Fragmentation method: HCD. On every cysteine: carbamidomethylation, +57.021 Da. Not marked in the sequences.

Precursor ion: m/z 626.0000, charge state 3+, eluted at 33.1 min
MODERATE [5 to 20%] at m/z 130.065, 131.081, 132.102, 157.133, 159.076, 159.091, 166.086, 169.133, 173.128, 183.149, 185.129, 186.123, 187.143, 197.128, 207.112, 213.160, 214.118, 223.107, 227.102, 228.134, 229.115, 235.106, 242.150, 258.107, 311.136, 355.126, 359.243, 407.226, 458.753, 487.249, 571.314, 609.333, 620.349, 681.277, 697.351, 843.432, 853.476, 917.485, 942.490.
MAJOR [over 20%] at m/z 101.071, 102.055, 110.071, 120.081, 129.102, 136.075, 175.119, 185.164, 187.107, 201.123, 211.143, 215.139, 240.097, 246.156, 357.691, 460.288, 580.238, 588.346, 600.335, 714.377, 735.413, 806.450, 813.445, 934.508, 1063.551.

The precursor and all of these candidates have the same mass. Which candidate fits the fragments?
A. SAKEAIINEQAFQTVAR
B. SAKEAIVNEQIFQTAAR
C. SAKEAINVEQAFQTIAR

Option: C; peptide: SAKEAINVEQAFQTIAR. Matched ions (b and y): 5 for A, 11 for B and 17 for C.

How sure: 99%
Fragment matches: y1 (175.12) | y2 (246.16) | y3 (359.24) | y4 (460.29) | y5 (588.35) | y6 (735.41) | y7 (806.45) | y8 (934.51) | y9 (1063.55) | b2 (159.08) | b5 (487.25) | b6 (600.34) | b7 (714.38) | b7²⁺ (357.69) | b8 (813.45) | b8²⁺ (407.23) | b9 (942.49) | y5-NH3 (571.31) | y8-NH3 (917.49) | y8-H2O²⁺ (458.75) | b7-NH3 (697.35) | a2 (131.08) | int. AI-CO (157.13) | int. AI (185.13) | int. NV-CO (186.12) | int. TI-CO (187.14) | int. TI-H2O (197.13) | int. NV (214.12) | int. TI (215.14) | int. IN (228.13) | int. EQ-H2O (240.10) | int. EQ (258.11) | Q immonium (101.07) | E immonium (102.06) | F immonium (120.08)